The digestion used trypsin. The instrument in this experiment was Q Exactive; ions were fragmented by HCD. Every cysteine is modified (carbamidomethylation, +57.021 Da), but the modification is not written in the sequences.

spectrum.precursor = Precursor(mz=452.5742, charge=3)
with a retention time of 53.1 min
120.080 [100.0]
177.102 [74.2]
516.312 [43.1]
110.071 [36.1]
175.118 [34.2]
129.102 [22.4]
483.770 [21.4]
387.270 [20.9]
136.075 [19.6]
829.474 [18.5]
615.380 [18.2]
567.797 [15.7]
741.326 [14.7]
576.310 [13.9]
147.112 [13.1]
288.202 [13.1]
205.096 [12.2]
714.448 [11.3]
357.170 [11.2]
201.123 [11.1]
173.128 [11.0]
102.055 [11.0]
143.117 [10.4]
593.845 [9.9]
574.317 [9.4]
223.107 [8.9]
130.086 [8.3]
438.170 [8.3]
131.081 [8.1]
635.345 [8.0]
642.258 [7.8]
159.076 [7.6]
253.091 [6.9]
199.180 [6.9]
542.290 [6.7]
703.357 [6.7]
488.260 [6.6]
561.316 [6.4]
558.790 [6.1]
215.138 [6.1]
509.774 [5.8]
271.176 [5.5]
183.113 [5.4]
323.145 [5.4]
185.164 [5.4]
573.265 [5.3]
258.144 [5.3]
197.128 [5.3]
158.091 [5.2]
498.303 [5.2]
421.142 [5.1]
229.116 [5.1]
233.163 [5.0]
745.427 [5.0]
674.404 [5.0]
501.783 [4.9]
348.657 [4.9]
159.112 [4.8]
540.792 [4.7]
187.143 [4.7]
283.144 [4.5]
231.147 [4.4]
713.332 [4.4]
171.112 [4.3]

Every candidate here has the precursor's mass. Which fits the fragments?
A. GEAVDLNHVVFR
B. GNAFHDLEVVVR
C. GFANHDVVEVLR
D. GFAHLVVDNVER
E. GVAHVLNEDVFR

The answer is GFANHDVVEVLR, option C. Matches among the b and y ions: 2 for A, 5 for B, 13 for C, 4 for D and 1 for E.

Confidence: very high, 99%
What each peak is: y1 = 175.12; y2 = 288.20; y3 = 387.27; y4 = 516.31; y5 = 615.38; y6 = 714.45; y7 = 829.47; y8^2 = 483.77; y9^2 = 540.79; y10^2 = 576.31; b2 = 205.10; b6 = 642.26; b7 = 741.33; y1-17 = 158.09; y2-17 = 271.18; y4-18 = 498.30; y10-17^2 = 567.80; a2 = 177.10; a7 = 713.33; internal VE-28 = 201.12; internal VE = 229.12; internal HD = 253.09; internal ANH = 323.15; internal ANHD = 438.17; imm E = 102.06; imm H = 110.07; imm F = 120.08